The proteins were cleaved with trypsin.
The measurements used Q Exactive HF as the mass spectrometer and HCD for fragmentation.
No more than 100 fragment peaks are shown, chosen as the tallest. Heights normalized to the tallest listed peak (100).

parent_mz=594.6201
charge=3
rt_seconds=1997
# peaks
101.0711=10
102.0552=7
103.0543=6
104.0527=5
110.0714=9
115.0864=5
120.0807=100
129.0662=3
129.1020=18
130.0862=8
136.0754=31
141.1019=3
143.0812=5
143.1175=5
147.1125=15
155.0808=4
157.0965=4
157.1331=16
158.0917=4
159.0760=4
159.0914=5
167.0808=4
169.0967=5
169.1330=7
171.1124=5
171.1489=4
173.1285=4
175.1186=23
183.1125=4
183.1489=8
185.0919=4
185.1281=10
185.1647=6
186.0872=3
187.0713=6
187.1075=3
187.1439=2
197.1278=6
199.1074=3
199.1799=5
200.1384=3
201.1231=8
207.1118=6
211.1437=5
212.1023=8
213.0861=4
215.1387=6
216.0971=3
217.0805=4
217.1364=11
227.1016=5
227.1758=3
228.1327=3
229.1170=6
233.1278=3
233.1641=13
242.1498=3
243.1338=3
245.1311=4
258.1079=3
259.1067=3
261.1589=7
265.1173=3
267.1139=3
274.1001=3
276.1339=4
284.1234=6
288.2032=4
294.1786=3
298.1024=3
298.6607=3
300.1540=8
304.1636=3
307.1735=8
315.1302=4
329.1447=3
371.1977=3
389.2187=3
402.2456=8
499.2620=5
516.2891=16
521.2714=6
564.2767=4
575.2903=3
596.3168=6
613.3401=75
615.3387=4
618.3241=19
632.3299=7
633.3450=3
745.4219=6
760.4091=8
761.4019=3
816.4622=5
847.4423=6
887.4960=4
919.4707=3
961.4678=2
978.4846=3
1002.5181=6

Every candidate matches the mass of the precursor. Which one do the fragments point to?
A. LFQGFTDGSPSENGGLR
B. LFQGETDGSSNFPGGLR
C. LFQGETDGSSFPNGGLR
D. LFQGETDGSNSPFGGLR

Option C, LFQGETDGSSFPNGGLR. Matches (b and y ions) = 6 for A, 8 for B, 10 for C and 7 for D.

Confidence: 99%
Annotation: immonium F at 120.0807, y6 at 613.3401, y1 at 175.1186, y5 at 516.2891, a2 at 233.1641, immonium Q at 101.0711, y6^2+ at 307.1735, y4 at 402.2456, y7 at 760.4091, b2 at 261.1589, immonium E at 102.0552, y6-NH3 at 596.3168, y8 at 847.4423, y5-NH3 at 499.2620, int(QGE) at 315.1302, y1-NH3 at 158.0917, y2 at 288.2032, int(GGL) at 228.1327, y6-NH3^2+ at 298.6607, b3 at 389.2187